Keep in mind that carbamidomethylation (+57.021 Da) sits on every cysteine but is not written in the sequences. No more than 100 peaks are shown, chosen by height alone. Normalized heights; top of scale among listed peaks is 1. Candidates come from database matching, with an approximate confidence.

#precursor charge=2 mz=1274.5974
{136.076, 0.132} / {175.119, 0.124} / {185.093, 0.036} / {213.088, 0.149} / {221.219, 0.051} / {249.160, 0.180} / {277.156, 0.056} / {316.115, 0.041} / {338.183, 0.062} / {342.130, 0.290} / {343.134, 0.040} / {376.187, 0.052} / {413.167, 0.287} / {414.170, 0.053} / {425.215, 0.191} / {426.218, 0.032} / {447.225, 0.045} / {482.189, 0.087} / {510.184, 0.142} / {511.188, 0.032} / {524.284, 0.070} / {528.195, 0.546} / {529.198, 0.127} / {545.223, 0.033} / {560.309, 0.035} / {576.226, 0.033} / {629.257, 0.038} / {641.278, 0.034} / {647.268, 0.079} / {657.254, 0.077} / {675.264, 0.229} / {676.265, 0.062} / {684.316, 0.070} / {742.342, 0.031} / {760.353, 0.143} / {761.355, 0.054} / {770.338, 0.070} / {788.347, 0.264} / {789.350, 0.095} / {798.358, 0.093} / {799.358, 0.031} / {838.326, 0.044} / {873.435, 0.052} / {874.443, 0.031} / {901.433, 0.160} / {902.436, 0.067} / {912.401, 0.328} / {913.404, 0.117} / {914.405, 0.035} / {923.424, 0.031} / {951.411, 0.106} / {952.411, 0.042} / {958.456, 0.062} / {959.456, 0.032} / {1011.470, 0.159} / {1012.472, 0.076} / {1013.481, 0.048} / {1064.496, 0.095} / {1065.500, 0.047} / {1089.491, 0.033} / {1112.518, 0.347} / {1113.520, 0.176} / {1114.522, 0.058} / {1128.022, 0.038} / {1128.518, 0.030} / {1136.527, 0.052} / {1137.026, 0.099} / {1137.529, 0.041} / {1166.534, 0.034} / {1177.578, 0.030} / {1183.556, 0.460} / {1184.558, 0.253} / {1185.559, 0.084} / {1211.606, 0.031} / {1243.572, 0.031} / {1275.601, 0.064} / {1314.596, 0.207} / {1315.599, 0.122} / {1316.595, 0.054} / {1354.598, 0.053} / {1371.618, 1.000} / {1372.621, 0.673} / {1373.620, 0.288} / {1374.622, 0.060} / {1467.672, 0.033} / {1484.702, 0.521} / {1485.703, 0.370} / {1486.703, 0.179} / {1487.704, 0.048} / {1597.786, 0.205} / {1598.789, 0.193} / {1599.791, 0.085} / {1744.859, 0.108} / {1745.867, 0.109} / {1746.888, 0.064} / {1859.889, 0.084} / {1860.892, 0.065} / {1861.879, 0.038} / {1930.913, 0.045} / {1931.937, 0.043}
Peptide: YIPDEADFLLGMATVNNCVSYR (secure, 99%)
PTMs: only the fixed ones | Calculated mass: 2547.1774 Da | Intensity explained: 83% | Source protein: Caspase-8 (CASP8, Q14790) | Location: 392-413 | Measured neutral mass: 2547.180 Da | Order taken from the database: Y1-I2, P3-E5
Marked peaks:
  136.076 imm. Y
  175.119 y1
  185.093 internal PD-28
  213.088 internal PD
  249.160 a2
  277.156 b2
  316.115 internal DEA
  338.183 y2
  342.130 internal PDE
  343.134 internal PDE 13C
  376.187 internal DFL
  413.167 internal PDEA
  414.170 internal PDEA 13C
  425.215 y3
  426.218 y3 13C
  447.225 internal ADFL
  524.284 y4
  528.195 internal PDEAD
  529.198 internal PDEAD 13C
  675.264 internal PDEADF
  676.265 internal PDEADF 13C
  684.316 y5
  798.358 y6
  799.358 y6 13C
  912.401 y7
  913.404 y7 13C
  914.405 y7 13C2
  951.411 b8
  952.411 b8 13C
  1011.470 y8
  1012.472 y8 13C
  1013.481 y8 13C2
  1064.496 b9
  1065.500 b9 13C
  1112.518 y9
  1113.520 y9 13C
  1114.522 y9 13C2
  1136.527 y20^2
  1137.026 y20^2 13C
  1137.529 y20^2 13C2
  1166.534 y10-17
  1177.578 b10
  1183.556 y10
  1184.558 y10 13C
  1185.559 y10 13C2
  1314.596 y11
  1315.599 y11 13C
  1316.595 y11 13C2
  1354.598 y12-17
  1371.618 y12
  1372.621 y12 13C
  1373.620 y12 13C2
  1374.622 y12 13C3
  1467.672 y13-17
  1484.702 y13
  1485.703 y13 13C
  1486.703 y13 13C2
  1487.704 y13 13C3
  1597.786 y14
  1598.789 y14 13C
  1599.791 y14 13C2
  1744.859 y15
  1745.867 y15 13C
  1859.889 y16
  1860.892 y16 13C
  1930.913 y17

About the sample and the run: Organism of origin: Homo sapiens. Experimental condition: material: bladder tissue; method: LC-MS/MS, Q Exactive HF. The digesting enzyme was trypsin. The method of fragmentation was HCD.